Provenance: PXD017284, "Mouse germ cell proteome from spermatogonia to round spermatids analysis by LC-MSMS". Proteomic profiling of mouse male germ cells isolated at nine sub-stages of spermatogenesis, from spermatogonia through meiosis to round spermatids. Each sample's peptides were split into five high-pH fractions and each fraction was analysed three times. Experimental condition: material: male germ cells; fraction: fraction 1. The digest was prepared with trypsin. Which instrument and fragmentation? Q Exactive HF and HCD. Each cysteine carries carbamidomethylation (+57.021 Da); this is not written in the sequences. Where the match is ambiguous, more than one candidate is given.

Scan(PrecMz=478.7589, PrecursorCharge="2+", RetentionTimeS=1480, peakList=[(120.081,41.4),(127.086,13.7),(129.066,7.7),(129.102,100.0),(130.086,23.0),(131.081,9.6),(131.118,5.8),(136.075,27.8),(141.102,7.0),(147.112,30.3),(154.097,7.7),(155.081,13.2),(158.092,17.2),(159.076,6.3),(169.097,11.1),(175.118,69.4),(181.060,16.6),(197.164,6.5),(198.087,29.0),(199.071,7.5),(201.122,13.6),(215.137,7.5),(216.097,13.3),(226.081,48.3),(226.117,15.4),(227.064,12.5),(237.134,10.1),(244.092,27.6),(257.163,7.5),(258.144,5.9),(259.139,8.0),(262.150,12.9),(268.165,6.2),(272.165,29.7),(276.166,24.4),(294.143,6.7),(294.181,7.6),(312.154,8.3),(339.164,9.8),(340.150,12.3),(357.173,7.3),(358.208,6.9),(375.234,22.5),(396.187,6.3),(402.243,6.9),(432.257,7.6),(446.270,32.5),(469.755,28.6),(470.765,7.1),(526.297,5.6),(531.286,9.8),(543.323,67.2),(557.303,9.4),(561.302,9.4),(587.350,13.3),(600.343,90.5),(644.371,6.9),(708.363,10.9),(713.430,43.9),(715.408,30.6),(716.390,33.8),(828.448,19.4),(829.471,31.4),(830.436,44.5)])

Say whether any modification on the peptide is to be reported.
No modifications to list.

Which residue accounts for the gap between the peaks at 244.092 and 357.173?
Here the gap is 113.081, a match for leucine or isoleucine (L/I) with its residue mass of 113.084.

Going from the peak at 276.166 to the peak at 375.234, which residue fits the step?
It works out to 99.068, which fits valine (V) (residue mass 99.068).

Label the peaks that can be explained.
600.343 = y6, 175.118 = y1, 543.323 = y5, 226.081 = b2-18, 713.430 = y7, 446.270 = y4, 272.165 = y5^2+, 469.755 = precursor-18^2+, 244.092 = b2, 276.166 = y2, 375.234 = y3, 828.448 = y8, 158.092 = y1-17, 226.117 = int. GPA, 127.086 = int. GP-28, 201.122 = int. VT, 216.097 = a2, 155.081 = int. GP, 227.064 = b2-17, 340.150 = b3-17, 169.097 = int. PA, 339.164 = b3-18, 259.139 = y2-17, 357.173 = b3, 141.102 = int. PA-28, 358.208 = y3-17, 396.187 = b4-18, 268.165 = int. LGP, 526.297 = y5-17

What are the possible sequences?
QDLGPAVTR (0.99)

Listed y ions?
y1, y2, y3, y4, y5, y6, y7 and y8.